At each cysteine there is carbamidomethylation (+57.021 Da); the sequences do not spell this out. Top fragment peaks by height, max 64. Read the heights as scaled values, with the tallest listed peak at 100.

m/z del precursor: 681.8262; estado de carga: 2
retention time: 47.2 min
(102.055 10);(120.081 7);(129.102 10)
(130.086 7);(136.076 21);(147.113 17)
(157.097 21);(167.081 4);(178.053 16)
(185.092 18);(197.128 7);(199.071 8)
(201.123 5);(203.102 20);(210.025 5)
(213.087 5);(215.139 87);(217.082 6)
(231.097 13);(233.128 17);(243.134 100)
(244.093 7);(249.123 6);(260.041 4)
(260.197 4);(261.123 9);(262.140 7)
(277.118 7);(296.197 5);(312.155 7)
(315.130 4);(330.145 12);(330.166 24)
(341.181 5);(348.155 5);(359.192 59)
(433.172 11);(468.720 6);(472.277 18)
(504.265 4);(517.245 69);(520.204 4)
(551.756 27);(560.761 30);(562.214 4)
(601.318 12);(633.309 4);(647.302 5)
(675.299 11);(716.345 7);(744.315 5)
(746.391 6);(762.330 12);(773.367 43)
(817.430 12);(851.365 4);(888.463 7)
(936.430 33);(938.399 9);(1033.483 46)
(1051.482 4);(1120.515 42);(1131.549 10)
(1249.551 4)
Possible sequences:
  LESPYGDELPDK: secure, 99%
PTMs: none
Chemical formula: C60H91N13O23
Calculated monoisotopic mass: 1361.6351 Da
Precursor error: +2.0 ppm
Explained intensity: 83%
Bonds covered: 11 of 11
From protein: Aconitate hydratase, mitochondrial (PLOB_00005574, A0ABN8QEL7)
Protein's organism: Porites lobata
Neutral mass: 1361.638 Da
Stretches of unproven order: none
Ion assignments:
(102.055 10) = Imm-E;(120.081 7) = ?;(129.102 10) = y1-H2O
(130.086 7) = y1-NH3;(136.076 21) = Imm-Y;(147.113 17) = y1
(157.097 21) = internal-SP-CO;(167.081 4) = internal-SP-H2O;(178.053 16) = ?
(185.092 18) = internal-SP;(197.128 7) = ?;(199.071 8) = internal-ES-H2O
(201.123 5) = ?;(203.102 20) = ?;(210.025 5) = ?
(213.087 5) = internal-PD;(215.139 87) = a2;(217.082 6) = internal-ES
(231.097 13) = ?;(233.128 17) = internal-PY-CO;(243.134 100) = b2
(244.093 7) = ?;(249.123 6) = ?;(260.041 4) = ?
(260.197 4) = ?;(261.123 9) = internal-PY;(262.140 7) = y2
(277.118 7) = ?;(296.197 5) = ?;(312.155 7) = b3-H2O
(315.130 4) = ?;(330.145 12) = internal-SPY-H2O;(330.166 24) = b3
(341.181 5) = y3-H2O;(348.155 5) = internal-SPY;(359.192 59) = y3
(433.172 11) = internal-PYGD;(468.720 6) = y8²⁺;(472.277 18) = y4
(504.265 4) = ?;(517.245 69) = y9²⁺;(520.204 4) = ?
(551.756 27) = y10-H2O²⁺;(560.761 30) = y10²⁺;(562.214 4) = internal-PYGDE
(601.318 12) = y5;(633.309 4) = ?;(647.302 5) = b6
(675.299 11) = internal-PYGDEL;(716.345 7) = y6;(744.315 5) = b7-H2O
(746.391 6) = ?;(762.330 12) = b7;(773.367 43) = y7
(817.430 12) = ?;(851.365 4) = ?;(888.463 7) = ?
(936.430 33) = y8;(938.399 9) = ?;(1033.483 46) = y9
(1051.482 4) = ?;(1120.515 42) = y10;(1131.549 10) = ?
(1249.551 4) = y11
Looks chimeric with: TENEAALEDELK, 2+, precursor 681.33. Ions: b2 231.097, y2 260.197, y4 504.265, y5 633.309, y6 746.391, y7 817.430, y8 888.463, y10 1131.549

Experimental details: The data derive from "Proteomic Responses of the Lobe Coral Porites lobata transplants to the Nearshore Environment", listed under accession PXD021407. Material from Porites lobata was analysed. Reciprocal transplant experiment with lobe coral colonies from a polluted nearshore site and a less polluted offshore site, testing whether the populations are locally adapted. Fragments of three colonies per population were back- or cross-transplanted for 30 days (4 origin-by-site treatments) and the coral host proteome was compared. The peptides come from proteins digested with trypsin. Acquisition details: instrument Q Exactive, fragmentation HCD.